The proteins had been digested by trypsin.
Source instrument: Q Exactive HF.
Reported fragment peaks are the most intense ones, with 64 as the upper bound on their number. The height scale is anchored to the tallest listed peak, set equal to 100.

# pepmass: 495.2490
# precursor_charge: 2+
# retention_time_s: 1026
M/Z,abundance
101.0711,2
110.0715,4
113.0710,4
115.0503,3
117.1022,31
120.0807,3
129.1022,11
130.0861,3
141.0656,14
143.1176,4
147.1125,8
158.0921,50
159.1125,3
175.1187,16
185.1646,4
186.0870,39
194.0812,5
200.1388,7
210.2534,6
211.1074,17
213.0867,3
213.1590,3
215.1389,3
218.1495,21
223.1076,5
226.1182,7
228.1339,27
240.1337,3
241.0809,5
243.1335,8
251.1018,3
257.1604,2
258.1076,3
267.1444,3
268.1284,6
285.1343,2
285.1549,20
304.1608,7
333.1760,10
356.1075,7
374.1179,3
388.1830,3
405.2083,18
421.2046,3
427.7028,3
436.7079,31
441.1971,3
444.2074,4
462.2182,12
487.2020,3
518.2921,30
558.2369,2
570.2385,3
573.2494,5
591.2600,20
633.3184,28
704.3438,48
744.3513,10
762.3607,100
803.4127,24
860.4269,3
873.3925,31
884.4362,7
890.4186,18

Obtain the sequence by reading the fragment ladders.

The precursor appears at m/z 495.2490 with charge 2+; its neutral mass is 988.483 Da.

y ladder, read from the C-terminal end, beginning with water plus a proton (19.018):
y1 175.1187: +156.1009 = R
y2 304.1608: +129.0421 = E
y3 405.2083: +101.0475 = T
y4 518.2921: +113.0838 = L/I
y5 633.3184: +115.0263 = D
y6 762.3607: +129.0423 = E
y7 890.4186: +128.0579 = Q
Spacing between the final y ion and MH+: 99.07 = V

The spectrum is assigned to VQEDLTER, calculated mass 988.483 Da. The ladders do not distinguish L from I.

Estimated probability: 99%
Fragment ions: {"101.0711": "imm(Q)", "158.0921": "y1-NH3", "175.1187": "y1", "200.1388": "a2", "211.1074": "b2-NH3", "215.1389": "int LT", "228.1339": "b2", "258.1076": "int QE", "304.1608": "y2", "388.1830": "y3-NH3", "405.2083": "y3", "436.7079": "y7-H2O++", "518.2921": "y4", "633.3184": "y5", "744.3513": "y6-H2O", "762.3607": "y6", "873.3925": "y7-NH3", "890.4186": "y7"}